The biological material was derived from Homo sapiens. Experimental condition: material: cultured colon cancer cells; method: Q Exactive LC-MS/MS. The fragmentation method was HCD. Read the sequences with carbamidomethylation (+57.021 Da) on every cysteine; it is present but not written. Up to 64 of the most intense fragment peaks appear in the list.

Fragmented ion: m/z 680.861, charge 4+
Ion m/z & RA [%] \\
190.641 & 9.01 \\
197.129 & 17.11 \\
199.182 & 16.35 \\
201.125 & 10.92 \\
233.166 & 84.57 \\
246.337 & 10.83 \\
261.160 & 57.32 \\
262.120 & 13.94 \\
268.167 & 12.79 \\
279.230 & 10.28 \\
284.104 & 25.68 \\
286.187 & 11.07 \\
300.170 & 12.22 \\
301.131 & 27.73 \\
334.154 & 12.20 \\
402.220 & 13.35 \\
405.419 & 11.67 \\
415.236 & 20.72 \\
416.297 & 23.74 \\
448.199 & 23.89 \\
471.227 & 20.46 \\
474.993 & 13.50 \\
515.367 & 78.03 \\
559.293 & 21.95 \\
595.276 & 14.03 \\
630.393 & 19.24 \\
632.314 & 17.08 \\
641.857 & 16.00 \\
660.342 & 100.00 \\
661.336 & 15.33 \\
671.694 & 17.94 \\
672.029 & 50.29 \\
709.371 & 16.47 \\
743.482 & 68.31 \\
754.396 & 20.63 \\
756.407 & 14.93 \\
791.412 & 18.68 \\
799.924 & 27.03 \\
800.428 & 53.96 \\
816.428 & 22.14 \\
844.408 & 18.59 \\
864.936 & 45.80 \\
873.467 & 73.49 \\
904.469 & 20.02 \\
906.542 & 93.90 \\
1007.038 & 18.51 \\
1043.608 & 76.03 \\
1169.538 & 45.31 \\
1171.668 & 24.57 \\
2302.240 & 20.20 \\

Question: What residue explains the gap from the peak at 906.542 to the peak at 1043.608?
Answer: That is a gap of 137.066, so it matches histidine (H) (residue mass 137.059).

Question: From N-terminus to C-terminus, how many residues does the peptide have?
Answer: Number of residues: 22.

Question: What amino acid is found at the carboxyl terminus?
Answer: R, arginine.

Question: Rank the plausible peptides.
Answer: IFWNFPGIFGNQQQHYLDVIKR (confidence 0.99)

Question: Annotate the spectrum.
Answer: a2 at 233.166 | b2 at 261.160 | int. NF at 262.120 | int. PGI at 268.167 | y2-NH3 at 286.187 | int. WN at 301.131 | int. FW at 334.154 | int. FPGI at 415.236 | y3 at 416.297 | int. FWN at 448.199 | y4 at 515.367 | y5 at 630.393 | y10-NH3²⁺ at 641.857 | y17³⁺ at 671.694 | y6 at 743.482 | y13-NH3²⁺ at 791.412 | y13²⁺ at 799.924 | b7-H2O at 844.408 | y14-NH3²⁺ at 864.936 | y14²⁺ at 873.467 | y7 at 906.542 | y17²⁺ at 1007.038 | y8 at 1043.608 | y9 at 1171.668

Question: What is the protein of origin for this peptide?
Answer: Importin-5 (IPO5, O00410), residues 154 to 175.

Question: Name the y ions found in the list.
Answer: y3, y4, y5, y6, y7, y8, y9, y13, y14 and y17.

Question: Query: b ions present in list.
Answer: b2.